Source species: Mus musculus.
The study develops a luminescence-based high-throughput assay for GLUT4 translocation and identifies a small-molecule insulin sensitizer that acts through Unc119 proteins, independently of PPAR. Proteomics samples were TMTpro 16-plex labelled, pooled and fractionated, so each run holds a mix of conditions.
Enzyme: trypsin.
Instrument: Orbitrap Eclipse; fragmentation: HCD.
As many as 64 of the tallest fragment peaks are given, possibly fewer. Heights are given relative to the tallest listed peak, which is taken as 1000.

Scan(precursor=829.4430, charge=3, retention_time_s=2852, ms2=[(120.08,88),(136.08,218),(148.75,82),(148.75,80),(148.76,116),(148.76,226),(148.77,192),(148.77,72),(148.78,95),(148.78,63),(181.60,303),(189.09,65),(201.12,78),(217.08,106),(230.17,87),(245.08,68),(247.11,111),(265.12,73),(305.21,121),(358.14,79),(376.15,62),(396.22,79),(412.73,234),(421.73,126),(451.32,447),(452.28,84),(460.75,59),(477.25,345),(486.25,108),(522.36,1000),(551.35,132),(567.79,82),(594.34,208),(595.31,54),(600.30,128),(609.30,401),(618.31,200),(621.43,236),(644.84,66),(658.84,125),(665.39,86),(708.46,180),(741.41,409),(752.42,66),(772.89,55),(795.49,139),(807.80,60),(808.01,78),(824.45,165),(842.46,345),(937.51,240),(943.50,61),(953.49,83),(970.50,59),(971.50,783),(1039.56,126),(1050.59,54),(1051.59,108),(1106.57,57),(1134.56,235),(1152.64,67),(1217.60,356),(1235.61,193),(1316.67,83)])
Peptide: [TMTpro]-TSTFTEYTVLDESSVAK[TMTpro], probability 99%
Formula: C98[13C]14H178N20[15N]4O38
Precursor error: -0.5 ppm
Bond coverage: 13 of 16
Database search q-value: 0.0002
Protein match: All-trans-retinol dehydrogenase [NAD(+)] ADH7 (Adh7, Q64437)
Location: 143-159
Species: Mus musculus
Precursor neutral mass: 2485.307 Da
Cleavage: one end was not made by the enzyme
Peak assignments: immonium F 120.08 | immonium Y 136.08 | ST internal 189.09 | TV internal 201.12 | ES internal 217.08 | DE internal 245.08 | YT-H2O internal 247.11 | YT internal 265.12 | intact tag 305.21 | y1 451.32 | y2 522.36 | b3 594.34 | y3 621.43 | y4 708.46 | b4 741.41 | y5 795.49 | b5-H2O 824.45 | b5 842.46 | a6 943.50 | b6-H2O 953.49 | b6 971.50 | y7 1039.56 | a7 1106.57 | b7 1134.56 | y8 1152.64 | b8-H2O 1217.60 | b8 1235.61 | b9-H2O 1316.67